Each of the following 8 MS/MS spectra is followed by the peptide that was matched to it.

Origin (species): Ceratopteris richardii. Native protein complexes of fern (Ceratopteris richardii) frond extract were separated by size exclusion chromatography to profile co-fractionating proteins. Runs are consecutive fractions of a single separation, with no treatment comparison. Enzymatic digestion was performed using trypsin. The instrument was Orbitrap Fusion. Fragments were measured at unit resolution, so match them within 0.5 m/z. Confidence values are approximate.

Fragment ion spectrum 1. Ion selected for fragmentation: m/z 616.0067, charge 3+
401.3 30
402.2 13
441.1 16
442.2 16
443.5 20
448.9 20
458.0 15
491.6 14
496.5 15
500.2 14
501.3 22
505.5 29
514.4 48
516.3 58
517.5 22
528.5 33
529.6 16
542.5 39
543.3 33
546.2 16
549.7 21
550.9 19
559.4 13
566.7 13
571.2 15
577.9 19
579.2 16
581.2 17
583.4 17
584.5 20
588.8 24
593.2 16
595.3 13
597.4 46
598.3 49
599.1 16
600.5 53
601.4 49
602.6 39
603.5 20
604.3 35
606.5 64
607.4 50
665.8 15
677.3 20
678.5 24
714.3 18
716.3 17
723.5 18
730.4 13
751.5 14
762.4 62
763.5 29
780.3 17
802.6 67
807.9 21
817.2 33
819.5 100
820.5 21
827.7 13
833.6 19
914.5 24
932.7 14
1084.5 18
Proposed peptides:
  LEGEREVTLGFVDLLR (0.99)
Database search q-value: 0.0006
Neutral mass: 1844.998 Da
Interpreted peaks:
401.3 30 y3
402.2 13 none
441.1 16 none
442.2 16 none
443.5 20 none
448.9 20 b8-H2O++
458.0 15 b8++ or y8-H2O++
491.6 14 none
496.5 15 none
500.2 14 none
501.3 22 none
505.5 29 none
514.4 48 b9++
516.3 58 y4
517.5 22 none
528.5 33 none
529.6 16 none
542.5 39 none
543.3 33 none
546.2 16 none
549.7 21 none
550.9 19 none
559.4 13 none
566.7 13 none
571.2 15 none
577.9 19 none
579.2 16 none
581.2 17 none
583.4 17 none
584.5 20 none
588.8 24 none
593.2 16 none
595.3 13 none
597.4 46 none
598.3 49 none
599.1 16 none
600.5 53 none
601.4 49 none
602.6 39 none
603.5 20 none
604.3 35 none
606.5 64 none
607.4 50 none
665.8 15 b12++
677.3 20 none
678.5 24 none
714.3 18 b6
716.3 17 none
723.5 18 b13++
730.4 13 none
751.5 14 none
762.4 62 y6
763.5 29 y6 isotope
780.3 17 none
802.6 67 y14++
807.9 21 none
817.2 33 none
819.5 100 y7
820.5 21 y7 isotope
827.7 13 none
833.6 19 none
914.5 24 b8
932.7 14 none
1084.5 18 b10

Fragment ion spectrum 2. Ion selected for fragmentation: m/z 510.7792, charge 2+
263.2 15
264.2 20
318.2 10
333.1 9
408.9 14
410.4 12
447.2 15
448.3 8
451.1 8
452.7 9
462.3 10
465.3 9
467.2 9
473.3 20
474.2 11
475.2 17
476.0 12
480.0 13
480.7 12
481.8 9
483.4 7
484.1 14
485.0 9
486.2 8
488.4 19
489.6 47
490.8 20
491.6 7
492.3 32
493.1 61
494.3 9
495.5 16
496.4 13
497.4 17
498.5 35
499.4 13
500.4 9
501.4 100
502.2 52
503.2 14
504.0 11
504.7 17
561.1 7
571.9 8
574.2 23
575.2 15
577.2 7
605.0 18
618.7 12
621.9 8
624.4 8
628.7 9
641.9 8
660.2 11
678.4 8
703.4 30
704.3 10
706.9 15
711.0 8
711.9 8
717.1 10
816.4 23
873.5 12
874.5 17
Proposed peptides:
  FGLEAGLWK (0.99)
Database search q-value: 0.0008
Taxon: Ceratopteris richardii
Neutral mass: 1019.544 Da
Interpreted peaks:
263.2 15 none
264.2 20 none
318.2 10 b3
333.1 9 y2
408.9 14 y7++
410.4 12 none
447.2 15 b4
448.3 8 none
451.1 8 none
452.7 9 none
462.3 10 none
465.3 9 none
467.2 9 none
473.3 20 none
474.2 11 none
475.2 17 none
476.0 12 none
480.0 13 none
480.7 12 none
481.8 9 none
483.4 7 none
484.1 14 none
485.0 9 none
486.2 8 none
488.4 19 none
489.6 47 none
490.8 20 none
491.6 7 none
492.3 32 none
493.1 61 none
494.3 9 none
495.5 16 none
496.4 13 none
497.4 17 none
498.5 35 none
499.4 13 none
500.4 9 none
501.4 100 precursor-H2O++
502.2 52 none
503.2 14 y4
504.0 11 none
504.7 17 none
561.1 7 none
571.9 8 none
574.2 23 y5
575.2 15 none
577.2 7 none
605.0 18 none
618.7 12 none
621.9 8 none
624.4 8 none
628.7 9 none
641.9 8 none
660.2 11 none
678.4 8 none
703.4 30 y6
704.3 10 y6 isotope
706.9 15 none
711.0 8 none
711.9 8 none
717.1 10 none
816.4 23 y7
873.5 12 y8
874.5 17 b8

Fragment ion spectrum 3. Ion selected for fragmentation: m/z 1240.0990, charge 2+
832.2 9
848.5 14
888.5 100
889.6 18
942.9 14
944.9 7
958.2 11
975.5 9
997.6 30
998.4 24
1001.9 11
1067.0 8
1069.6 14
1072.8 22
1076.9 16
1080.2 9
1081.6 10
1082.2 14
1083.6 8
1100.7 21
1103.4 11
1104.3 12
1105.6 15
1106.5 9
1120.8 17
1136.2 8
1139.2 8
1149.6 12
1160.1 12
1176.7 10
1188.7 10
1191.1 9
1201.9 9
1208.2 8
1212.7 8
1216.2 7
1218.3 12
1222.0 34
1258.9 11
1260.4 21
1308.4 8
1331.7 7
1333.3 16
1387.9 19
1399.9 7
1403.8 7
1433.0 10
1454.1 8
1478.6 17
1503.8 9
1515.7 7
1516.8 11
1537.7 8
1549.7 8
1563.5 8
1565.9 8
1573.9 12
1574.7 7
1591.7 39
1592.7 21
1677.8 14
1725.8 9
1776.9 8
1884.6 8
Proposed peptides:
  VGM(ox)M(ox)TYFTEEGEAIPVTVIGFR (0.90)
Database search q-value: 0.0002
Taxon: Ceratopteris richardii
Neutral mass: 2478.183 Da
Interpreted peaks:
832.2 9 none
848.5 14 none
888.5 100 y8
889.6 18 y8 isotope
942.9 14 none
944.9 7 none
958.2 11 none
975.5 9 none
997.6 30 none
998.4 24 none
1001.9 11 none
1067.0 8 none
1069.6 14 none
1072.8 22 y10
1076.9 16 none
1080.2 9 none
1081.6 10 none
1082.2 14 none
1083.6 8 none
1100.7 21 none
1103.4 11 none
1104.3 12 none
1105.6 15 none
1106.5 9 none
1120.8 17 none
1136.2 8 none
1139.2 8 none
1149.6 12 none
1160.1 12 none
1176.7 10 none
1188.7 10 none
1191.1 9 none
1201.9 9 y11
1208.2 8 none
1212.7 8 none
1216.2 7 none
1218.3 12 none
1222.0 34 none
1258.9 11 y12
1260.4 21 b11-H2O
1308.4 8 none
1331.7 7 none
1333.3 16 none
1387.9 19 y13
1399.9 7 none
1403.8 7 none
1433.0 10 none
1454.1 8 none
1478.6 17 b13
1503.8 9 none
1515.7 7 none
1516.8 11 y14
1537.7 8 none
1549.7 8 none
1563.5 8 none
1565.9 8 none
1573.9 12 none
1574.7 7 none
1591.7 39 b14
1592.7 21 b14 isotope
1677.8 14 none
1725.8 9 none
1776.9 8 none
1884.6 8 none

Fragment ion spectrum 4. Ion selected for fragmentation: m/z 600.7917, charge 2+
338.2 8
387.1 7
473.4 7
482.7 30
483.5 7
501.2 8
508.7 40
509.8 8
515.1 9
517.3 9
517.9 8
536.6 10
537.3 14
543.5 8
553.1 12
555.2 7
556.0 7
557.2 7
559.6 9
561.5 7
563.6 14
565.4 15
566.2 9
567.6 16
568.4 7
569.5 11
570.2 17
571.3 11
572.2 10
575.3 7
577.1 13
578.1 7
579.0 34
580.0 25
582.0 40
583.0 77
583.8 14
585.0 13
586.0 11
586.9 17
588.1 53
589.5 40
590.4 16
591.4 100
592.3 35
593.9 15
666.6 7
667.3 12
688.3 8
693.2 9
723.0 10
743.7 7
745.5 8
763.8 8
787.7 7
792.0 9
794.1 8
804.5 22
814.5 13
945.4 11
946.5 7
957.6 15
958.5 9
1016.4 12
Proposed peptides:
  ALAMM(ox)TEVYR (0.98)
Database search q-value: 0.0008
Taxon: Ceratopteris richardii
Neutral mass: 1199.569 Da
Interpreted peaks:
338.2 8 y2
387.1 7 b4
473.4 7 y7++
482.7 30 none
483.5 7 none
501.2 8 none
508.7 40 y8++
509.8 8 none
515.1 9 none
517.3 9 none
517.9 8 none
536.6 10 none
537.3 14 none
543.5 8 none
553.1 12 none
555.2 7 none
556.0 7 none
557.2 7 none
559.6 9 none
561.5 7 none
563.6 14 none
565.4 15 y9++
566.2 9 none
567.6 16 none
568.4 7 none
569.5 11 none
570.2 17 none
571.3 11 none
572.2 10 none
575.3 7 none
577.1 13 none
578.1 7 none
579.0 34 none
580.0 25 none
582.0 40 none
583.0 77 none
583.8 14 none
585.0 13 none
586.0 11 none
586.9 17 none
588.1 53 none
589.5 40 none
590.4 16 none
591.4 100 precursor-H2O++
592.3 35 none
593.9 15 none
666.6 7 none
667.3 12 y5
688.3 8 none
693.2 9 none
723.0 10 none
743.7 7 none
745.5 8 none
763.8 8 none
787.7 7 none
792.0 9 none
794.1 8 none
804.5 22 none
814.5 13 y6
945.4 11 y7
946.5 7 y7 isotope
957.6 15 none
958.5 9 none
1016.4 12 y8

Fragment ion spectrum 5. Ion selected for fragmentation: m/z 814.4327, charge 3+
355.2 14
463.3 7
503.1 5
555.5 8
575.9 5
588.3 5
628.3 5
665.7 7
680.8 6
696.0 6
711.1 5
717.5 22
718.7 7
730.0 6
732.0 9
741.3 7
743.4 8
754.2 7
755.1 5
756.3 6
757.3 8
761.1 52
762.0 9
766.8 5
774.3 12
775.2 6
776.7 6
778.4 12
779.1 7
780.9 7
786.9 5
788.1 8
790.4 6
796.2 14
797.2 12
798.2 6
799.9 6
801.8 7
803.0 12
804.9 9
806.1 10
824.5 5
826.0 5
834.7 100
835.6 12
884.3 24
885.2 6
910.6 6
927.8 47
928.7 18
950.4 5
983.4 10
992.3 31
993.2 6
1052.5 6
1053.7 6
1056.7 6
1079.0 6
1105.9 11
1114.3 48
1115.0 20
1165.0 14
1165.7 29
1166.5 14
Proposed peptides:
  ITDEESVFSPEELLAILLSHAK (0.99)
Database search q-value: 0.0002
Taxon: Ceratopteris richardii
Neutral mass: 2440.276 Da
Interpreted peaks:
355.2 14 y3
463.3 7 none
503.1 5 none
555.5 8 none
575.9 5 none
588.3 5 b5
628.3 5 none
665.7 7 none
680.8 6 none
696.0 6 none
711.1 5 none
717.5 22 y13++
718.7 7 none
730.0 6 none
732.0 9 none
741.3 7 none
743.4 8 none
754.2 7 none
755.1 5 none
756.3 6 b7-H2O
757.3 8 none
761.1 52 y14++
762.0 9 none
766.8 5 none
774.3 12 b7
775.2 6 b7 isotope
776.7 6 none
778.4 12 none
779.1 7 none
780.9 7 none
786.9 5 none
788.1 8 none
790.4 6 none
796.2 14 none
797.2 12 none
798.2 6 none
799.9 6 none
801.8 7 none
803.0 12 none
804.9 9 none
806.1 10 none
824.5 5 none
826.0 5 none
834.7 100 y15++
835.6 12 none
884.3 24 y16++
885.2 6 none
910.6 6 none
927.8 47 y17++
928.7 18 none
950.4 5 none
983.4 10 none
992.3 31 y18++
993.2 6 none
1052.5 6 none
1053.7 6 none
1056.7 6 y19++
1079.0 6 none
1105.9 11 none
1114.3 48 y20++
1115.0 20 none
1165.0 14 y21++
1165.7 29 none
1166.5 14 none

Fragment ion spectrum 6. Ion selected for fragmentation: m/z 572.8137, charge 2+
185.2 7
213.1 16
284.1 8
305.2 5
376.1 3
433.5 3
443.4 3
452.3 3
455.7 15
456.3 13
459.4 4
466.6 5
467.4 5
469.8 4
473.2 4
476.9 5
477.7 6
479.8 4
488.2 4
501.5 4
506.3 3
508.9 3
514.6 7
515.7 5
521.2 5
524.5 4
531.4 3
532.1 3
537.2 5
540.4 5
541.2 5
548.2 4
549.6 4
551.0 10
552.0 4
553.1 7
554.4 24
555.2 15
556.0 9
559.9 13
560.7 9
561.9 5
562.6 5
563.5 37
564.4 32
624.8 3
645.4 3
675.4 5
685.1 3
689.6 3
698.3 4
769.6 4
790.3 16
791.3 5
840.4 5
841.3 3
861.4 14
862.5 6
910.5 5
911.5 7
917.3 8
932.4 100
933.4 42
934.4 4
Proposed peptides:
  IVAADVEAAASK (0.99)
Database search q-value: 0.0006
Taxon: Ceratopteris richardii
Neutral mass: 1143.613 Da
Interpreted peaks:
185.2 7 a2
213.1 16 b2
284.1 8 b3
305.2 5 y3
376.1 3 y4
433.5 3 none
443.4 3 none
452.3 3 b5-H2O
455.7 15 none
456.3 13 none
459.4 4 none
466.6 5 none
467.4 5 none
469.8 4 none
473.2 4 none
476.9 5 none
477.7 6 none
479.8 4 none
488.2 4 none
501.5 4 none
506.3 3 none
508.9 3 none
514.6 7 none
515.7 5 none
521.2 5 none
524.5 4 none
531.4 3 none
532.1 3 none
537.2 5 none
540.4 5 none
541.2 5 none
548.2 4 none
549.6 4 none
551.0 10 none
552.0 4 none
553.1 7 none
554.4 24 none
555.2 15 none
556.0 9 none
559.9 13 none
560.7 9 none
561.9 5 none
562.6 5 none
563.5 37 precursor-H2O++
564.4 32 none
624.8 3 none
645.4 3 none
675.4 5 y7
685.1 3 none
689.6 3 none
698.3 4 b7
769.6 4 none
790.3 16 y8
791.3 5 y8 isotope
840.4 5 b9
841.3 3 b9 isotope
861.4 14 y9
862.5 6 y9 isotope
910.5 5 none
911.5 7 b10
917.3 8 none
932.4 100 y10
933.4 42 y10 isotope
934.4 4 none

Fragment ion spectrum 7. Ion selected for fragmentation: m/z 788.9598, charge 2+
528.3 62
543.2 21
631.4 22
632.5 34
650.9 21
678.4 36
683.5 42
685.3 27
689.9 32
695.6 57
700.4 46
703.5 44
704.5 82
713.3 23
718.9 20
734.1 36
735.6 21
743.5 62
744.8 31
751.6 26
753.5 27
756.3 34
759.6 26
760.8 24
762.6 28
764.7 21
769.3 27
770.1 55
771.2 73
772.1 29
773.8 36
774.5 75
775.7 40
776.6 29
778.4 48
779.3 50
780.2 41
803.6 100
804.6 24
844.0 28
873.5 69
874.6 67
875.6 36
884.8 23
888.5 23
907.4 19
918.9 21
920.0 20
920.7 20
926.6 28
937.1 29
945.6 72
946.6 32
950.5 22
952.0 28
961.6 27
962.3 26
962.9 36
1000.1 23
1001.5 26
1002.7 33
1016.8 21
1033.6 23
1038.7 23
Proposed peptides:
  SAFIAAAAAVPAYILK (0.90)
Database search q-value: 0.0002
Taxon: Ceratopteris richardii
Neutral mass: 1575.905 Da
Interpreted peaks:
528.3 62 none
543.2 21 none
631.4 22 none
632.5 34 b7
650.9 21 none
678.4 36 none
683.5 42 none
685.3 27 none
689.9 32 none
695.6 57 none
700.4 46 none
703.5 44 b8
704.5 82 y6
713.3 23 none
718.9 20 none
734.1 36 none
735.6 21 none
743.5 62 none
744.8 31 none
751.6 26 none
753.5 27 none
756.3 34 none
759.6 26 none
760.8 24 none
762.6 28 none
764.7 21 none
769.3 27 none
770.1 55 none
771.2 73 none
772.1 29 none
773.8 36 none
774.5 75 b9
775.7 40 b9 isotope
776.6 29 none
778.4 48 none
779.3 50 none
780.2 41 none
803.6 100 y7
804.6 24 y7 isotope
844.0 28 none
873.5 69 b10
874.6 67 y8
875.6 36 y8 isotope
884.8 23 none
888.5 23 none
907.4 19 none
918.9 21 none
920.0 20 none
920.7 20 none
926.6 28 none
937.1 29 none
945.6 72 y9
946.6 32 y9 isotope
950.5 22 none
952.0 28 none
961.6 27 none
962.3 26 none
962.9 36 none
1000.1 23 none
1001.5 26 none
1002.7 33 none
1016.8 21 y10
1033.6 23 none
1038.7 23 none

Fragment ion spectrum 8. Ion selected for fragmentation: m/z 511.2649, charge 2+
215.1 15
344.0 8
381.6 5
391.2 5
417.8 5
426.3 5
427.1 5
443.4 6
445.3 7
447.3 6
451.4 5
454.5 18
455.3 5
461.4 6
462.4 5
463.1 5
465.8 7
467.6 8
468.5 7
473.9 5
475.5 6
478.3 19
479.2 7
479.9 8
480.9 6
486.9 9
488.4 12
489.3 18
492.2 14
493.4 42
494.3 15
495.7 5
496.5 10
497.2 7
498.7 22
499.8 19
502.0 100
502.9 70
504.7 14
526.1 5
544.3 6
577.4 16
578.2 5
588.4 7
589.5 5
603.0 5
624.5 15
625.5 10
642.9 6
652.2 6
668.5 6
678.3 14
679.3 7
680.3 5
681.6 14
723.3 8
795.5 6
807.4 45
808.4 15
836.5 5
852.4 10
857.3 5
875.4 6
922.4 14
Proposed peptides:
  VDETVSMIK (0.99)
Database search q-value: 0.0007
Taxon: Ceratopteris richardii
Neutral mass: 1020.515 Da
Interpreted peaks:
215.1 15 b2
344.0 8 b3
381.6 5 none
391.2 5 y3
417.8 5 none
426.3 5 none
427.1 5 none
443.4 6 none
445.3 7 b4
447.3 6 none
451.4 5 none
454.5 18 none
455.3 5 none
461.4 6 none
462.4 5 none
463.1 5 none
465.8 7 none
467.6 8 none
468.5 7 none
473.9 5 none
475.5 6 none
478.3 19 y4
479.2 7 y4 isotope
479.9 8 none
480.9 6 none
486.9 9 none
488.4 12 none
489.3 18 none
492.2 14 none
493.4 42 none
494.3 15 none
495.7 5 none
496.5 10 none
497.2 7 none
498.7 22 none
499.8 19 none
502.0 100 precursor-H2O++
502.9 70 none
504.7 14 none
526.1 5 b5-H2O
544.3 6 b5
577.4 16 y5
578.2 5 y5 isotope
588.4 7 none
589.5 5 none
603.0 5 none
624.5 15 none
625.5 10 none
642.9 6 none
652.2 6 none
668.5 6 none
678.3 14 y6
679.3 7 y6 isotope
680.3 5 none
681.6 14 none
723.3 8 none
795.5 6 none
807.4 45 y7
808.4 15 y7 isotope
836.5 5 none
852.4 10 none
857.3 5 b8-H2O
875.4 6 b8
922.4 14 y8